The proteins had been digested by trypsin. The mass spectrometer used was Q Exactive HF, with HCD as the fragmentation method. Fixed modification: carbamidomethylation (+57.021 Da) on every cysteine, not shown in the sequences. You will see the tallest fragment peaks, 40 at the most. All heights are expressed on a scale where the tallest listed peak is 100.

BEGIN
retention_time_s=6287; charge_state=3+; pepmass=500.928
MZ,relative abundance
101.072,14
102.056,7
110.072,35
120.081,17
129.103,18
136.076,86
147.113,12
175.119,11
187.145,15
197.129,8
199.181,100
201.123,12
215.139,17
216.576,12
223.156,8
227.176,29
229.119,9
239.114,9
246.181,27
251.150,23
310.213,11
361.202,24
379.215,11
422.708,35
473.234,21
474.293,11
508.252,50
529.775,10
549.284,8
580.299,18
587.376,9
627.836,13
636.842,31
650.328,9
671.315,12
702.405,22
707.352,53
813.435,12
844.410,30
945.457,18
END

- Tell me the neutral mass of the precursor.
  Subtract 1.00728 from the m/z and multiply the result by 3: 1499.762 Da.

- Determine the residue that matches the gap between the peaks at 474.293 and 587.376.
  The observed gap, 113.083, agrees with the residue mass of leucine or isoleucine (L/I), 113.084.

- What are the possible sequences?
  HLQEYQDLLN(deam)VK
Conf.: confident, 99%

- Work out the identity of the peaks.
  immonium Q at 101.072; immonium E at 102.056; immonium H at 110.072; y1-H2O at 129.103; immonium Y at 136.076; y1 at 147.113; a2 at 223.156; y2 at 246.181; b2 at 251.150; y4 at 474.293; b4 at 508.252; y5 at 587.376; b5 at 671.315; y6 at 702.405; y7-NH3 at 813.435

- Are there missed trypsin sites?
  No missed sites.

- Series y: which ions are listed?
  y1, y2, y4, y5 and y6.

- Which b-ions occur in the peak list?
  b2, b4 and b5.

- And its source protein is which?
  Glial fibrillary acidic protein (GFAP, P14136), residues 345 to 356.